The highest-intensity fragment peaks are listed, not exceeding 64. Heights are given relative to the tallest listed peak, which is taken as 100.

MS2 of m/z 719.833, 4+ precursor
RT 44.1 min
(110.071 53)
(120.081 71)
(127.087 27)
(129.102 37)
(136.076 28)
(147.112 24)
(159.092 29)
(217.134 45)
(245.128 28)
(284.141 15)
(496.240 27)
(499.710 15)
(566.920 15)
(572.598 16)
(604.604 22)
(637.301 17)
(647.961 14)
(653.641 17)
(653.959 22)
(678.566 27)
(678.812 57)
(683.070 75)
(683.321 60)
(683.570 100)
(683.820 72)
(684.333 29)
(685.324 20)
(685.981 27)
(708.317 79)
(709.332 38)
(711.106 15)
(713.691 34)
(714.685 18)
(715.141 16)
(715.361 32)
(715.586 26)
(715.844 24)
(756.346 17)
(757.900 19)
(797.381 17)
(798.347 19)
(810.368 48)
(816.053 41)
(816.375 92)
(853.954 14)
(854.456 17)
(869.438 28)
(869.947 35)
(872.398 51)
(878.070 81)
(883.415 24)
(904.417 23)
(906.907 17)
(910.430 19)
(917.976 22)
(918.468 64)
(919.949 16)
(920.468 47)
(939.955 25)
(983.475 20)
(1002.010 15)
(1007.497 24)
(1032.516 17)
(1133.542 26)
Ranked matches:
1. FPWGDGNHSLFHNPHTNPLPDGYEK (0.99)
Mods: none; Elemental formula: C132H178N36O38; Calculated mass: 2875.3103 Da; Share of listed intensity explained: 58%; Bonds covered: 14 of 24; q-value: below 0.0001
Explained peaks:
| m/z | ion |
|---|---|
| 147.112 | y1 |
| 496.240 | y4 |
| 708.317 | y6 |
| 918.468 | y8 |
| 1032.516 | y9 |
| 1133.542 | y10 |
| 684.333 | y12++ |
| 883.415 | y15++ |
| 939.955 | y16++ |
| 983.475 | y17++ |
| 816.053 | y22+++ |
| 878.070 | y23+++ |
| 910.430 | y24+++ |
| 683.070 | y24++++ |
| 245.128 | b2 |
| 499.710 | b9++ |
| 872.398 | b15++ |
| 685.981 | b18+++ |
| 129.102 | y1-H2O |
| 217.134 | a2 |
| 715.586 | parent-NH3++++ |
| 284.141 | int PW |
| 110.071 | H immonium |
| 120.081 | F immonium |
| 136.076 | Y immonium |
| 159.092 | W immonium |
| 683.321 | y24++++ 13C |
| 683.570 | y24++++ 13C2 |
| 683.820 | y24++++ 13C3 |
| 715.844 | parent-NH3++++ 13C |

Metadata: The sample was taken from Scophthalmus maximus. The proteins underwent trypsin digestion. Recorded with HCD fragmentation (instrument: Q Exactive HF).